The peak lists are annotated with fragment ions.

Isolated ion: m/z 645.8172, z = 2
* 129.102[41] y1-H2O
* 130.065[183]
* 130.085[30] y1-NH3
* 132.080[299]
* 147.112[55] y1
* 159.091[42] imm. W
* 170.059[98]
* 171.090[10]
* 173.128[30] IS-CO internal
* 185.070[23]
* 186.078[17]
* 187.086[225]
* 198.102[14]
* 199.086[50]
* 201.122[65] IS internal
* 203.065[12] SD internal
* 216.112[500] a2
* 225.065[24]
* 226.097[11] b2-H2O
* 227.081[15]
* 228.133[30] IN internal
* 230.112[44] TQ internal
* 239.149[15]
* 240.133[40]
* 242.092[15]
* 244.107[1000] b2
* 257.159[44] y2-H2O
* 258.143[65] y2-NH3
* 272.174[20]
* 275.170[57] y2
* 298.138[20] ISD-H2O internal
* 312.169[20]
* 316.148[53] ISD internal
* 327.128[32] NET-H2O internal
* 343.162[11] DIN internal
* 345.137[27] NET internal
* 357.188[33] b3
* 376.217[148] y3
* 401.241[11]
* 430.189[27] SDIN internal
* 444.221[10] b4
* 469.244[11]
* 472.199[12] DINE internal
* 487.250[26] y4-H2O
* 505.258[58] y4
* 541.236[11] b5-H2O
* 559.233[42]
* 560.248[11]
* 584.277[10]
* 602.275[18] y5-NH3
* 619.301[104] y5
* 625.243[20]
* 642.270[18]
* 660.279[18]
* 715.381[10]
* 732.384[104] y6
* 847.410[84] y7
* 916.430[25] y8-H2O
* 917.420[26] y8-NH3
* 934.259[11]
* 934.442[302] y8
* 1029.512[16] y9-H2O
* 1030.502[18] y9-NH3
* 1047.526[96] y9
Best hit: GWISDINETQK
Certainty: 0.99
Elemental formula: C56H87N15O20
Calculated monoisotopic mass: 1289.6252 Da
Backbone bonds with an ion: 9 of 10
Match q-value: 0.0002
Neutral mass: 1289.620 Da

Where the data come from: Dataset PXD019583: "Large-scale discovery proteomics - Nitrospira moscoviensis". The sample was obtained from Nitrospira moscoviensis. Experimental condition: run type: fraction series; strain: M-1; genome: NZ_CP011801.1; material: cells; medium: NOB mineral salts medium with nitrite; setting: membrane bioreactor, steady state; extract: soluble protein fraction, high pH reversed-phase fractionated; fraction: high pH fraction 3. The sample was digested using trypsin. Analysis was carried out on Q Exactive.